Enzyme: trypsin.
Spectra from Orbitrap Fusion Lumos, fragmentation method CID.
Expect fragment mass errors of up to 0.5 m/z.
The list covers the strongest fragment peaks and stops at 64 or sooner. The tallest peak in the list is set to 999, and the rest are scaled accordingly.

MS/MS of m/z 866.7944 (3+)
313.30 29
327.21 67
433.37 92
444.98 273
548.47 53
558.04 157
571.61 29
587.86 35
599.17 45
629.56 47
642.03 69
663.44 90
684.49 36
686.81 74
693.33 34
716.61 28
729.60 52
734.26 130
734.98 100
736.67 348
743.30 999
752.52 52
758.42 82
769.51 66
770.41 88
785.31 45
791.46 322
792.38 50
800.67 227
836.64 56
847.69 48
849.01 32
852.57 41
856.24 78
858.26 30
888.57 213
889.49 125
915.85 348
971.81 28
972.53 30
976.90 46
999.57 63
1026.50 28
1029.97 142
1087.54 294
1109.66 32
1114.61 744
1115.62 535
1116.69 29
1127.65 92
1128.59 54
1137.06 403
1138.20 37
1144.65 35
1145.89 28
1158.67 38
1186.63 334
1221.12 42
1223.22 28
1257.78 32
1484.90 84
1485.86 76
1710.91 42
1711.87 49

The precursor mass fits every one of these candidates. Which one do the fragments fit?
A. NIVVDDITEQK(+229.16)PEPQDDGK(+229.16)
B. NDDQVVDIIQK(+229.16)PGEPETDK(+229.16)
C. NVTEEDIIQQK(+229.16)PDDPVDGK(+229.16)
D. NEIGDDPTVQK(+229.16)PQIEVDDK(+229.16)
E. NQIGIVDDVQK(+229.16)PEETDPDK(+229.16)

Candidate A. b and y ions that find a matching peak: 24 for A, 2 for B, 4 for C, 0 for D and 2 for E.

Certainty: confident, 99%
Fragment assignments: b3 (327.21), y2 (433.37), y6^2 (444.98), y3 (548.47), y8^2 (558.04), y4 (663.44), b11-H2O^2 (734.26), y9^2 (736.67), b11^2 (743.30), y16^3 (758.42), b7 (769.51), y5 (791.46), y5 isotope (792.38), y10^2 (800.67), b8-H2O (852.57), y6 (888.57), y6 isotope (889.49), y12^2 (915.85), y14^2 (1029.97), y15^2 (1087.54), b10-H2O (1109.66), y8 (1114.61), y8 isotope (1115.62), b10 (1127.65), b10 isotope (1128.59), y16^2 (1137.06), b11 (1484.90), b11 isotope (1485.86), b13 (1710.91)